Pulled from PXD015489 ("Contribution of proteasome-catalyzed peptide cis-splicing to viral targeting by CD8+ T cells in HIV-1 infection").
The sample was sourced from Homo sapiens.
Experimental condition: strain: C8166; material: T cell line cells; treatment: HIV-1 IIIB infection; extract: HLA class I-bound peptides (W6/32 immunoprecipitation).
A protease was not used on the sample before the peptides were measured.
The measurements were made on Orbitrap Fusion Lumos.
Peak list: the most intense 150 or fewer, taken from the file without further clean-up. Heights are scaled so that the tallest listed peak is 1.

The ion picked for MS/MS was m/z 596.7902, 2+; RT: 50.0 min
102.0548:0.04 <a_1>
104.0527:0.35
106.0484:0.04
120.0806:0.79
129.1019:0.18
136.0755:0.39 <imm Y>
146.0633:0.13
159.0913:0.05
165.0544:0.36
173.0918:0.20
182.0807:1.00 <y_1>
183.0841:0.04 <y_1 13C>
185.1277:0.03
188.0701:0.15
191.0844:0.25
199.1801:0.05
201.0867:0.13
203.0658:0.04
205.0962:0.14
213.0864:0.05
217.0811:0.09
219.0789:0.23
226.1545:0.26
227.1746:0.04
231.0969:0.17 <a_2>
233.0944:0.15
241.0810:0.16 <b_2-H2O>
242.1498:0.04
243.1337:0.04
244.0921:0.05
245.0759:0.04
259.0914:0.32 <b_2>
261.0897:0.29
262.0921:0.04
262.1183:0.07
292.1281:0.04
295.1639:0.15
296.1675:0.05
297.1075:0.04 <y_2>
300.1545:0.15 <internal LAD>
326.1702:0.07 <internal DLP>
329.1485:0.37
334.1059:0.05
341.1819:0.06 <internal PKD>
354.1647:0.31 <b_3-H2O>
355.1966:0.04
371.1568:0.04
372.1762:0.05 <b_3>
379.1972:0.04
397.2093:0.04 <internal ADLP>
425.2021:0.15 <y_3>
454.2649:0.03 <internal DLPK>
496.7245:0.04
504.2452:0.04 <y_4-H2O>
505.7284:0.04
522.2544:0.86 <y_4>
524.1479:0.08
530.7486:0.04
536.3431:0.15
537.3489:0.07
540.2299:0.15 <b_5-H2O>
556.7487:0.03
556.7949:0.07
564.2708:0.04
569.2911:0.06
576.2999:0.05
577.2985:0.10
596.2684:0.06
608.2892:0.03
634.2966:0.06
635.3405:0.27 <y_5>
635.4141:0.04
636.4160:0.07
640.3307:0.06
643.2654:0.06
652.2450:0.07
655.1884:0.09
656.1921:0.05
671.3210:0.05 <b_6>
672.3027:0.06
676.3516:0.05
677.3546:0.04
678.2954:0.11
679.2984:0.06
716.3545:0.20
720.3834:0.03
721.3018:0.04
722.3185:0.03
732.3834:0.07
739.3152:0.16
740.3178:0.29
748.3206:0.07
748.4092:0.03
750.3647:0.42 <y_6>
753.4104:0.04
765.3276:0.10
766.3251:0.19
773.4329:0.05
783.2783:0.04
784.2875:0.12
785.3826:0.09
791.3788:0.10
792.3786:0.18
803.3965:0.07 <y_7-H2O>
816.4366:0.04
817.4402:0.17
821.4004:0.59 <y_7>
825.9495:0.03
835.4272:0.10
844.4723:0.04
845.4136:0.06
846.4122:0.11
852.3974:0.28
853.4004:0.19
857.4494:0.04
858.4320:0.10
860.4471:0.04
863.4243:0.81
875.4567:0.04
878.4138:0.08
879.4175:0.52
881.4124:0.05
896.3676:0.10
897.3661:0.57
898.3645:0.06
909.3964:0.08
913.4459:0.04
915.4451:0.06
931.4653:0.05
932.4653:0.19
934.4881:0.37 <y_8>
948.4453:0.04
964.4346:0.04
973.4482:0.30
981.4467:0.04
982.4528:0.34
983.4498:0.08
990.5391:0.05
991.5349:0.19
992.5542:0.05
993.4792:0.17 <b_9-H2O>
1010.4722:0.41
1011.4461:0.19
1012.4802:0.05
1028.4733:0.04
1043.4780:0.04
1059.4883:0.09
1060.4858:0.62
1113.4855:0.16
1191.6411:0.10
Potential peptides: {"EELADLPKDY": 0.99}
PTMs: none | Monoisotopic mass: 1191.5659 Da | Precursor error: -0.1 ppm | Explained intensity: 28% | Cleavages seen: 8 of 9 | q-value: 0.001 | Taxon: Homo sapiens | Observed mass: 1191.566 Da